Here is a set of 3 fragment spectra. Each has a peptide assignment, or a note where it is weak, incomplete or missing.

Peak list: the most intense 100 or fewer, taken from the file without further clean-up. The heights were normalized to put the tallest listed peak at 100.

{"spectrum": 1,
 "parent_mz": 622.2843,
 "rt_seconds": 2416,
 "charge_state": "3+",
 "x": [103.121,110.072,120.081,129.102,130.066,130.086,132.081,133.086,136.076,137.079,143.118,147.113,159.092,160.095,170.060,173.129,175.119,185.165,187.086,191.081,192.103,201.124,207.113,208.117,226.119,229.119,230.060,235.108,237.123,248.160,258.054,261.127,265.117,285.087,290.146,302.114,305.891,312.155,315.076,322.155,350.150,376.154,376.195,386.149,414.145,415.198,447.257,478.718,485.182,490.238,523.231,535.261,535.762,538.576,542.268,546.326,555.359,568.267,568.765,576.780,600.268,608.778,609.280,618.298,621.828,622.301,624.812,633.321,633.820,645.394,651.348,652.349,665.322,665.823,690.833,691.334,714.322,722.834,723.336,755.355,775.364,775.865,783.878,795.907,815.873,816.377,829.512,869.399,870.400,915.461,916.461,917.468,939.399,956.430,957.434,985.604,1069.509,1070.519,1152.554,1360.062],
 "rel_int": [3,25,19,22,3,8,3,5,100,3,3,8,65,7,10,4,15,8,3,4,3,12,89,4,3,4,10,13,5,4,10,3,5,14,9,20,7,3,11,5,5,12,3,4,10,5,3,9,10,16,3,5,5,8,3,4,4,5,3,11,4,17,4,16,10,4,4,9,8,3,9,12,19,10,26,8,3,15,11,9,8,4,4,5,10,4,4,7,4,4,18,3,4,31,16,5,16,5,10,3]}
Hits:
#1 AYWDIM[+15.9949]ISNHQNSNR (99%)
PTMs: oxidation on M6
Intensity explained: 68%
Species: Homo sapiens
Precursor neutral mass: 1863.831 Da
Peak identities: {"110.072": "immonium H", "136.076": "immonium Y", "137.079": "immonium Y isotope", "159.092": "immonium W", "160.095": "immonium W isotope", "173.129": "IS-CO internal", "175.119": "y1+", "201.124": "IS internal", "207.113": "a2+", "208.117": "a2+ isotope", "229.119": "DI internal", "235.108": "b2+", "261.127": "IM[+15.9949] internal", "302.114": "WD internal", "322.155": "YW-CO internal", "350.150": "YW internal", "376.154": "DIM[+15.9949] internal", "376.195": "y3+", "415.198": "WDI internal", "478.718": "y8++", "490.238": "y4+", "535.261": "y9++", "535.762": "y9++ isotope", "576.780": "y10-CH4SO++", "600.268": "y10-NH3++", "608.778": "y10++", "609.280": "y10++ isotope", "618.298": "y5+", "633.321": "y11-CH4SO++", "633.820": "y11-CH4SO++ isotope", "665.322": "y11++", "665.823": "y11++ isotope", "690.833": "y12-CH4SO++", "691.334": "y12-CH4SO++ isotope", "714.322": "y12-NH3++", "722.834": "y12++", "723.336": "y12++ isotope", "755.355": "y6+", "783.878": "y13-CH4SO++", "815.873": "y13++", "816.377": "y13++ isotope", "869.399": "y7+", "870.400": "y7+ isotope", "939.399": "y8-NH3+", "956.430": "y8+", "957.434": "y8+ isotope", "1069.509": "y9+", "1070.519": "y9+ isotope", "1152.554": "y10-CH4SO+"}

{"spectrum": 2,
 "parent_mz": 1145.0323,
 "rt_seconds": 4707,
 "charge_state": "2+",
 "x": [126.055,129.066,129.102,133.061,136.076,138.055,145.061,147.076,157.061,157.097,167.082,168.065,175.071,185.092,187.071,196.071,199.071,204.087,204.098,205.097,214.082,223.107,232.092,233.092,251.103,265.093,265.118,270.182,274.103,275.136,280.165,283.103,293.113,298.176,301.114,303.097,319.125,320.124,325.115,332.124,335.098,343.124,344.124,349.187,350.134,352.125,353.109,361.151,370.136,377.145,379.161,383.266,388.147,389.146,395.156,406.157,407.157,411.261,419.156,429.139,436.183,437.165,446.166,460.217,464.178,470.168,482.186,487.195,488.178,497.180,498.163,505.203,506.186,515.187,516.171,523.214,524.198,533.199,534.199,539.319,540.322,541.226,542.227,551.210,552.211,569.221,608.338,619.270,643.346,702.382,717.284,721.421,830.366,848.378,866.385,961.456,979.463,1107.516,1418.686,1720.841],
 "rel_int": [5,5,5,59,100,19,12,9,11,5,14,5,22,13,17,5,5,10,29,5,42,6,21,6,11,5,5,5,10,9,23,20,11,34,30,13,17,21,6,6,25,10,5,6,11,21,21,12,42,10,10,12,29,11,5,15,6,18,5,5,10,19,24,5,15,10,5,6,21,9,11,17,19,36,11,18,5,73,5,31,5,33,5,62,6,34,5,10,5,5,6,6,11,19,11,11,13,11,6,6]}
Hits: unidentified
Precursor neutral mass: 2288.050 Da

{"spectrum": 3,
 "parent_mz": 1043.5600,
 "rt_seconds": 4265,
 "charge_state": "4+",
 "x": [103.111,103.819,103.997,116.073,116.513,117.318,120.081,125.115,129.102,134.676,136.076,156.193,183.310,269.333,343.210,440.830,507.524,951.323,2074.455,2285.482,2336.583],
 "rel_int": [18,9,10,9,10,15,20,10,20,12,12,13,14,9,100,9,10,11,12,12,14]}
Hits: unknown
Precursor neutral mass: 4170.211 Da

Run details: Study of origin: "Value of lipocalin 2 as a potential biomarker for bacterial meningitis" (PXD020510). The sample was sourced from Homo sapiens. Discovery proteomics of cerebrospinal fluid from adults with bacterial meningitis, tuberculous meningitis, encephalitis or non-CNS infections, to find protein biomarkers that identify the cause of CNS infection. Candidates (lipocalin 2) were then validated by ELISA in an independent cohort. The sample: material: cerebrospinal fluid. Protein digestion was performed with trypsin. Instrument for these spectra: Q Exactive HF.